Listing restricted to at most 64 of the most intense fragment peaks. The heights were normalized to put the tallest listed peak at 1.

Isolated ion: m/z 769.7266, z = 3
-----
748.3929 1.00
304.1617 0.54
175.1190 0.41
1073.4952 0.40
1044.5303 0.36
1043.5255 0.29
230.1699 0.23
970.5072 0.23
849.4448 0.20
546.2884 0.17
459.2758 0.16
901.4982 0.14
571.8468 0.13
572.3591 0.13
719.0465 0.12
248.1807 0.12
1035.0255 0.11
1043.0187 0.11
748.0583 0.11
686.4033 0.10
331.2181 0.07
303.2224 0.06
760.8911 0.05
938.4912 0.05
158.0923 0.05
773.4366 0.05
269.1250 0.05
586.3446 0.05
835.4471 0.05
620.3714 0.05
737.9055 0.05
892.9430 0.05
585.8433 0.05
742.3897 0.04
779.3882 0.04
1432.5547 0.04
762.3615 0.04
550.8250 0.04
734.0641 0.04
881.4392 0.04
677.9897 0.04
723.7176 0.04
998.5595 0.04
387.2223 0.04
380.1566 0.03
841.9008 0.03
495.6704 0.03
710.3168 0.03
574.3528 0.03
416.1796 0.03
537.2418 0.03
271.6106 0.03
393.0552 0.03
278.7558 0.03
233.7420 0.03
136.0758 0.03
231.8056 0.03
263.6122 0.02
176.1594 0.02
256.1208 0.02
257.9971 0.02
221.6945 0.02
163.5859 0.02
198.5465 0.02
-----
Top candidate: [+229.1629]-TQINSQLRPM[+15.9949]MSELEER
Probability: 60%
Runners-up: [+229.1629]-TQINSQLRPMM[+15.9949]SELEER, probability 40%
From protein: Laminin subunit gamma-2 (LAMC2, Q13753)
Location: 1132-1148
Ions assigned (first sequence): y1 175.1190; y2 304.1617; y4 546.2884; y6 762.3615; b1 331.2181; b2 459.2758; b3 572.3591; b4 686.4033; b5 773.4366; b6 901.4982; b8(2+) 585.8433; b13(2+) 881.4392; y1-17 158.0923; y3-17 416.1796; y9-64 1073.4952; a1 303.2224; p-64(3+) 748.3929; intact tag 230.1699; b8(2+) isotope 586.3446

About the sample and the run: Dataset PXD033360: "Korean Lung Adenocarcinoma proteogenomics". The material is from Homo sapiens. Sample conditions: material: lung tissue; clinical group: never-smoker lung adenocarcinoma without EGFR or ALK alteration; extract: tryptic peptides, high-pH reversed-phase fraction, global proteome; fraction: 6. The digest was prepared with trypsin. Instrument: Q Exactive (fragmentation by HCD).